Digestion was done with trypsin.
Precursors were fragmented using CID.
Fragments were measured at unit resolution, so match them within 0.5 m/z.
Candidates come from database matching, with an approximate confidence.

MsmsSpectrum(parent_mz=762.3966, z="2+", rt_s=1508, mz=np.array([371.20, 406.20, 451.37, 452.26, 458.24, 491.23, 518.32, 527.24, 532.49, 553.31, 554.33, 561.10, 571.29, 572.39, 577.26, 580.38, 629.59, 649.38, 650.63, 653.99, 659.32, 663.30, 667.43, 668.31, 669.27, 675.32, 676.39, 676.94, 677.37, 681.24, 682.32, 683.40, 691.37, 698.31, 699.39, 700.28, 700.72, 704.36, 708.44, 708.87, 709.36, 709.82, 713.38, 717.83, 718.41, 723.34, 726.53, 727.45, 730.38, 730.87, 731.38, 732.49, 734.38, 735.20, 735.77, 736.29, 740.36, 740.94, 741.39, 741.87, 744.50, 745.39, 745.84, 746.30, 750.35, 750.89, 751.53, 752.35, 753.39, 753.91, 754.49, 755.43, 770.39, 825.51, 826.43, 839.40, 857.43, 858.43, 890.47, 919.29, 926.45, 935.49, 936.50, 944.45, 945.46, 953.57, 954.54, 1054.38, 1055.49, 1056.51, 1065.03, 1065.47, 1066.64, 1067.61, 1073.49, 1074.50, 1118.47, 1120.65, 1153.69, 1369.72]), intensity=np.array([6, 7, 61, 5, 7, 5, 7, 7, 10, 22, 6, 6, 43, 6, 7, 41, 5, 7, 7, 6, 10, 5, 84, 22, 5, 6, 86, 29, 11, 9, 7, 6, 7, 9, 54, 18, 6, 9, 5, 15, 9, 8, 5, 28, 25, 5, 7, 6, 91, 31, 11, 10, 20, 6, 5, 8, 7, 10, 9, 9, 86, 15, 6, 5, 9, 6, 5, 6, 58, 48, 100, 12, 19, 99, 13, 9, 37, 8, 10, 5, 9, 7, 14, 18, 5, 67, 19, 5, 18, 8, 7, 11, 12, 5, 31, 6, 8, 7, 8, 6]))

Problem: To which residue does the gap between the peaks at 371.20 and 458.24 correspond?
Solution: The spacing comes out at 87.04. That corresponds to serine (S), residue mass 87.03.

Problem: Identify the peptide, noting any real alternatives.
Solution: GDPTSLQASSEK(tmtpro) 99%

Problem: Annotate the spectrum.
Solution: 371.20 -> b4, 451.37 -> y1, 452.26 -> y1+i, 458.24 -> b5, 553.31 -> b6-H2O, 554.33 -> b6-H2O+i, 571.29 -> b6, 572.39 -> b6+i, 580.38 -> y2, 649.38 -> y3-H2O, 667.43 -> y3, 668.31 -> y3+i, 676.39 -> y10^2, 699.39 -> b7, 700.28 -> b7+i, 734.38 -> y11^2, 752.35 -> b8-H2O, 753.39 -> parent-H2O^2, 754.49 -> y4, 755.43 -> y4+i, 770.39 -> b8, 825.51 -> y5, 826.43 -> y5+i, 839.40 -> b9-H2O, 857.43 -> b9, 858.43 -> b9+i, 926.45 -> b10-H2O, 935.49 -> y6-H2O, 936.50 -> y6-NH3, 944.45 -> b10, 945.46 -> b10+i, 953.57 -> y6, 954.54 -> y6+i, 1055.49 -> b11-H2O, 1066.64 -> y7, 1067.61 -> y7+i, 1073.49 -> b11, 1074.50 -> b11+i, 1153.69 -> y8

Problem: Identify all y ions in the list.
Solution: y1, y2, y3, y4, y5, y6, y7, y8, y10 and y11.